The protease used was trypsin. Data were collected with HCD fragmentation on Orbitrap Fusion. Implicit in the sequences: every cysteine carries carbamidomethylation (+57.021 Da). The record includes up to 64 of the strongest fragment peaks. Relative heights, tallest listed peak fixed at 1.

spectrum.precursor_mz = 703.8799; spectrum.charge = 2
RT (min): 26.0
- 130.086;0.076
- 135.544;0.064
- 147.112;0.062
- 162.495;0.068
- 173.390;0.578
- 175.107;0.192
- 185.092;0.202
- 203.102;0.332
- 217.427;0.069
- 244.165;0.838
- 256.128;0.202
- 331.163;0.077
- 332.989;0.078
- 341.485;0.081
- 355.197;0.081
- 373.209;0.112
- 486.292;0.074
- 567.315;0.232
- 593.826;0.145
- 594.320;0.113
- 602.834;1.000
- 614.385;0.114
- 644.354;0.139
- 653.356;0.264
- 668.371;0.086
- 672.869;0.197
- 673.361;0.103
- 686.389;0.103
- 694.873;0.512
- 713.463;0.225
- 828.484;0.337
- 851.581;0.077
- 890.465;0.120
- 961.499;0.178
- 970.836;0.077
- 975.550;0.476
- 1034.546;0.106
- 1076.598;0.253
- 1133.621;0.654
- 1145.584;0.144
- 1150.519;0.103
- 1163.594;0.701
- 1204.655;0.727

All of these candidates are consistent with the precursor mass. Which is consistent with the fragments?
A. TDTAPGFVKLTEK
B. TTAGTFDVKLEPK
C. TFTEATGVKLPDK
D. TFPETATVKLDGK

B: TTAGTFDVKLEPK. The number of matched b and y ions is 2 for A, 18 for B, 2 for C and 2 for D.

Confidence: confident
Fragment ions: 130.086 [y_1-NH3]; 147.112 [y_1]; 175.107 [a_2]; 185.092 [b_2-H2O]; 203.102 [b_2]; 244.165 [y_2]; 256.128 [b_3-H2O]; 331.163 [b_4]; 355.197 [y_3-H2O]; 373.209 [y_3]; 486.292 [y_4]; 567.315 [y_10^2]; 593.826 [y_11-H2O^2]; 594.320 [y_11-NH3^2]; 602.834 [y_11^2]; 614.385 [y_5]; 644.354 [y_12-H2O^2]; 653.356 [y_12^2]; 694.873 [parent-H2O^2]; 713.463 [y_6]; 828.484 [y_7]; 975.550 [y_8]; 1034.546 [b_10]; 1076.598 [y_9]; 1133.621 [y_10]; 1145.584 [b_11-H2O]; 1163.594 [b_11]; 1204.655 [y_11]